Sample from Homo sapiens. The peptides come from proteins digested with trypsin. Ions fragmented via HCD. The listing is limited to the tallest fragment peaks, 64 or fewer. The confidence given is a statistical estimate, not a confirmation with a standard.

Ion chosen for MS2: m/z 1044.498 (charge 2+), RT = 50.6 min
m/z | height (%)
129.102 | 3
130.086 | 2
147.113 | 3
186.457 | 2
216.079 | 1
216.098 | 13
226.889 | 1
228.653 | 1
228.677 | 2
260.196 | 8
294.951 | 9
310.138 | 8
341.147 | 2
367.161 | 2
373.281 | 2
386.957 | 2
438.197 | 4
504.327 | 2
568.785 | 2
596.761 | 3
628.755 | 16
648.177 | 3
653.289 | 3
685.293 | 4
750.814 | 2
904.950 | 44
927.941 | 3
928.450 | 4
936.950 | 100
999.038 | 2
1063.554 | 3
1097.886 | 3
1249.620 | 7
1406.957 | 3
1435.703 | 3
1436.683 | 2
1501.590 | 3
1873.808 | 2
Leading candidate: SQPPDGAWGEGQNM[Oxidation]LMILK - leaning, 80% or SQPPDGAWGEGQNMLM[Oxidation]ILK - doubtful, 5%
Positional isomers that this scan does not fully resolve.
Protein: Amyloid-beta A4 precursor protein-binding family B member 3 (APBB3, O95704)
Residues: 157-175
Taxon: Homo sapiens
Ion assignments for the first candidate:
936.950 → y17^2+
904.950 → y17-64^2+
216.098 → b2
310.138 → internal PPD
260.196 → y2
1249.620 → y11
928.450 → y17-18^2+ iso1
438.197 → internal QPPD
927.941 → y17-18^2+
147.113 → y1
653.289 → b7
1435.703 → y12
129.102 → y1-18
1063.554 → y9
504.327 → y4
367.161 → internal PPDG
130.086 → y1-17
373.281 → y3
341.147 → internal PDGA